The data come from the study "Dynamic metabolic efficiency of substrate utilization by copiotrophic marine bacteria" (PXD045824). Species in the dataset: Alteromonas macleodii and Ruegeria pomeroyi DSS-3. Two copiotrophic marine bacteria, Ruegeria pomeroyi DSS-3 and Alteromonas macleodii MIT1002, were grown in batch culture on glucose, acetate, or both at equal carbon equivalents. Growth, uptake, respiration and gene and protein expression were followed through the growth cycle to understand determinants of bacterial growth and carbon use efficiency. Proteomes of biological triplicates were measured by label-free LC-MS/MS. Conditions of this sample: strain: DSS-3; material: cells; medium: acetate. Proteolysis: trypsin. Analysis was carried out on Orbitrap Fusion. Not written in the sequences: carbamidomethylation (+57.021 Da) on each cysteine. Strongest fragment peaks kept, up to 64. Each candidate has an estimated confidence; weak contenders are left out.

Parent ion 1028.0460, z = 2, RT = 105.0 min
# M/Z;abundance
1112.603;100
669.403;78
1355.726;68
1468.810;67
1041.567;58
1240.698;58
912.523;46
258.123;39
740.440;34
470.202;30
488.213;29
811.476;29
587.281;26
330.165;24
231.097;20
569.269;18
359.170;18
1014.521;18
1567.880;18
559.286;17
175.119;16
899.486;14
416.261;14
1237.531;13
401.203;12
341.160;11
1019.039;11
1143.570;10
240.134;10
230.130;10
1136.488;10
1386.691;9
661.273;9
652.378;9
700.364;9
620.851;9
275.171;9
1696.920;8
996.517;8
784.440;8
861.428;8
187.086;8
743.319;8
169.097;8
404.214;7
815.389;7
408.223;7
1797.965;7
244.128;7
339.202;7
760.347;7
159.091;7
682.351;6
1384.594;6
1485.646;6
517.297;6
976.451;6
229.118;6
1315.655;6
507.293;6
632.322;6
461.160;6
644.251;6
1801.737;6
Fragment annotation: 175.119 [y1 +R] | 416.261 [y4 +GAL] | 669.403 [y7 +PGV] | 740.440 [y8 +A] | 811.476 [y9 +A] | 912.523 [y10 +T] | 1041.567 [y11 +E] | 1112.603 [y12 +A] | 1240.698 [y13 +K] | 620.851 [y13^2+] | 1355.726 [y14 +D] | 1468.810 [y15 +L] | 1567.880 [y16 +V] | 784.440 [y16^2+] | 1696.920 [y17 +E] | 1797.965 [y18 +T] | 899.486 [y18^2+] | 258.123 [b2 +AW] | 359.170 [b3 +T] | 488.213 [b4 +E] | 587.281 [b5 +V] | 700.364 [b6 +L] | 815.389 [b7 +D] | 1014.521 [b9 +KA] | 1143.570 [b10 +E] | 1315.655 [b12 +TA] | 1386.691 [b13 +A] | 652.378 [y7-NH3] | 341.160 [b3-H2O] | 470.202 [b4-H2O] | 569.269 [b5-H2O] | 682.351 [b6-H2O] | 996.517 [b9-H2O] | 230.130 [a2] | 559.286 [a5] | 1019.039 [precursor-H2O^2+] | 169.097 [int(AP)] | 229.118 [int(EV)] | 231.097 [int(TE)] | 240.134 [int(AAP)] | 244.128 [int(DK)] | 330.165 [int(TEV)] | 159.091 [imm. W]
What it could be:
1. AWTEVLDKAETAAPGVGALR (99%)
Elemental formula: C91H147N25O29; Calculated monoisotopic mass: 2054.0797 Da; Explained intensity: 87%; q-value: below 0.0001; Source protein: Uncharacterized protein (SPO0355, Q5LXD5); Protein's organism: Ruegeria pomeroyi; Order taken from the database: A1-W2, P14-V16, G17-L19